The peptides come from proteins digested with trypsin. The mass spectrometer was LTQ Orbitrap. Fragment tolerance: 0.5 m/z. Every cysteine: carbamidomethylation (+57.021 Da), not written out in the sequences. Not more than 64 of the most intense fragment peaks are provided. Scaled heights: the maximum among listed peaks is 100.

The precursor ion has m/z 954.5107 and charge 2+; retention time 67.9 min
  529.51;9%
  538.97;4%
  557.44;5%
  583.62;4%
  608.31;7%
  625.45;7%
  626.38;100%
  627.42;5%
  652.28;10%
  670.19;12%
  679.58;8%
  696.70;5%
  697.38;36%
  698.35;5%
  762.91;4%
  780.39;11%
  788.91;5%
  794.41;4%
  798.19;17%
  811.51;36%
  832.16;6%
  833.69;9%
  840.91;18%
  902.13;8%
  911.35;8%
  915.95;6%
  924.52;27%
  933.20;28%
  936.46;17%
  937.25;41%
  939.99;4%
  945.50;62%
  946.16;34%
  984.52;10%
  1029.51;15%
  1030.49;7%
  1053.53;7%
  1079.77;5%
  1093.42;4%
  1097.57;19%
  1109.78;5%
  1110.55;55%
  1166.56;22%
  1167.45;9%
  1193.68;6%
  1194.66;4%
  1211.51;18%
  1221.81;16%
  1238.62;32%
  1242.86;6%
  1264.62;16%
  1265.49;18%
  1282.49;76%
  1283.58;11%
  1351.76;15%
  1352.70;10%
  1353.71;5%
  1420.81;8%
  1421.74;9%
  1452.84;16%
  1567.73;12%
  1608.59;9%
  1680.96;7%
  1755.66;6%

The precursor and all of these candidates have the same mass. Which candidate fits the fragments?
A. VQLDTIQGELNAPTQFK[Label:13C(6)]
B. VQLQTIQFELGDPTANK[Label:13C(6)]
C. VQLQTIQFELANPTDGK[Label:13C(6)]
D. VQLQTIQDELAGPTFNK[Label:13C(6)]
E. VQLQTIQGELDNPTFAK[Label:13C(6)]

(A)
Matches (b and y ions) = 22 for A, 7 for B, 7 for C, 7 for D and 10 for E.

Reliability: confident, 99%
Annotation:
626.38 y5
697.38 y6
811.51 y7
924.52 y8
1053.53 y9
1110.55 y10
1238.62 y11
1351.76 y12
1452.84 y13
1567.73 y14
1680.96 y15
840.91 y15++
557.44 b5
670.19 b6
798.19 b7
984.52 b9
1097.57 b10
1211.51 b11
1282.49 b12
1608.59 b15
608.31 y5-H2O
794.41 y7-NH3
1093.42 y10-NH3
652.28 b6-H2O
780.39 b7-H2O
1193.68 b11-H2O
1264.62 b12-H2O
1265.49 b12-NH3
529.51 y4 or a5
945.50 precursor-H2O++
627.42 y5 isotope
698.35 y6 isotope
1283.58 b12 isotope
1352.70 y12 isotope